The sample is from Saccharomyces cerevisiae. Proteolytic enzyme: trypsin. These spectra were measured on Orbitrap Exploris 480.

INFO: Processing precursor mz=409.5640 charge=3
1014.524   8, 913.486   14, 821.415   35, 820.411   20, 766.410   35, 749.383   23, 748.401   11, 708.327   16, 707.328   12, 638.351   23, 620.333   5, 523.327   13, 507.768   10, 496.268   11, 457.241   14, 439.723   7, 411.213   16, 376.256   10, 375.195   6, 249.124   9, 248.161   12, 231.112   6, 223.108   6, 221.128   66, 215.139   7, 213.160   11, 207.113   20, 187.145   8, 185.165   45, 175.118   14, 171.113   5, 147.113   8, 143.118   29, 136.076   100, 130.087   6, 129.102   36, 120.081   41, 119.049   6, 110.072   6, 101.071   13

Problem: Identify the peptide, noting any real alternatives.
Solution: VLTFQDFKTK
Certainty: high

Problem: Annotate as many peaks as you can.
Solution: y1 at 147.11; y2 at 248.16; y3 at 376.26; y4 at 523.33; y5 at 638.35; y6 at 766.41; y7 at 913.49; y7(2+) at 457.24; y8 at 1014.52; y8(2+) at 507.77; b2 at 213.16; y1-18 at 129.10; y1-17 at 130.09; y5-18 at 620.33; y6-18 at 748.40; y6-17 at 749.38; y6-17(2+) at 375.20; a2 at 185.17; immonium Q at 101.07; immonium F at 120.08

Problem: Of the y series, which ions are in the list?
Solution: y1, y2, y3, y4, y5, y6, y7 and y8.

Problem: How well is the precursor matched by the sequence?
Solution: Theoretical m/z = 409.5642, thus error = -0.4 ppm.

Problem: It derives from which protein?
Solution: Mitochondrial inner membrane m-AAA protease component YTA10 (AFG3, P39925), residues 147 to 156.

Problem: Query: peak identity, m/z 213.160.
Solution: The annotation at m/z 213.160 is b2, which stands for the first 2 residues (VL), charge 1+.